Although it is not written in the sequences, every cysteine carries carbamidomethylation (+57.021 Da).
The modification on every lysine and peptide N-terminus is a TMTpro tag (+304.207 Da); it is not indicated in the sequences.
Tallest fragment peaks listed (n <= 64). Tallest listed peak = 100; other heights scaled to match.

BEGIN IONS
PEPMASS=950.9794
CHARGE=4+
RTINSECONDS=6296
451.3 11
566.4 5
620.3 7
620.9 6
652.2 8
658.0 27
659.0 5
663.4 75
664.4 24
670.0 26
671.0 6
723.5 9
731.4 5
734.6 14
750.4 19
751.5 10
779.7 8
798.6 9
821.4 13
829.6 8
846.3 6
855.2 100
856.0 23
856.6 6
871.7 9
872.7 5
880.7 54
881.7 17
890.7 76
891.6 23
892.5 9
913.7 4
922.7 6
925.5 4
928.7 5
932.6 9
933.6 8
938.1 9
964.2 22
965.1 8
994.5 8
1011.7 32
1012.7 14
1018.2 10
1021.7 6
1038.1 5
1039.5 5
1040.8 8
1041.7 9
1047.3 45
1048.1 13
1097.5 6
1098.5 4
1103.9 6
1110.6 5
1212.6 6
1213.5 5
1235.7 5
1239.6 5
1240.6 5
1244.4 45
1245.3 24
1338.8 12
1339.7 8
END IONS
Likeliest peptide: NPVNYFAEVEQIAFDPSNM(ox)PPGIEASPDK
Match confidence: 99%
Alternative assignments: none
Mods: oxidation on M19 | Precursor mass error: -0.4 ppm | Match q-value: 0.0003 | Source protein: Catalase (CAT, P04040) | Residues: 321-349 | Measured neutral mass: 3799.888 Da
Annotation: 855.2 [b12^2]; 890.7 [b13^2]; 663.4 [y3]; 880.7 [y14^2]; 1047.3 [y17^2]; 1244.4 [b19^2]; 1011.7 [y16^2]; 658.0 [y10^2]; 670.0 [b9^2]; 664.4 [y3 M+1]; 964.2 [b14^2]; 750.4 [y4]; 734.6 [b10^2]; 821.4 [y5]; 1338.8 [b9]; 451.3 [y1]; 751.5 [y4 M+1]; 798.6 [b11^2]; 938.1 [y15^2]; 1339.7 [b9 M+1]; 731.4 [y11^2]; 1039.5 [b6]; 1110.6 [b7]; 1239.6 [b8]; 566.4 [y2]; 1038.1 [y17-H2O^2]

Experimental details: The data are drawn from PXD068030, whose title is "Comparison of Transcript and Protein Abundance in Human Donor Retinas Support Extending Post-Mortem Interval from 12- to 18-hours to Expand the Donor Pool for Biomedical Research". Taxon: Homo sapiens. The proteins were cleaved with trypsin. Fragment spectra were generated by CID and measured on Orbitrap Eclipse. Fragment masses are of low resolution, good to about 0.5 m/z.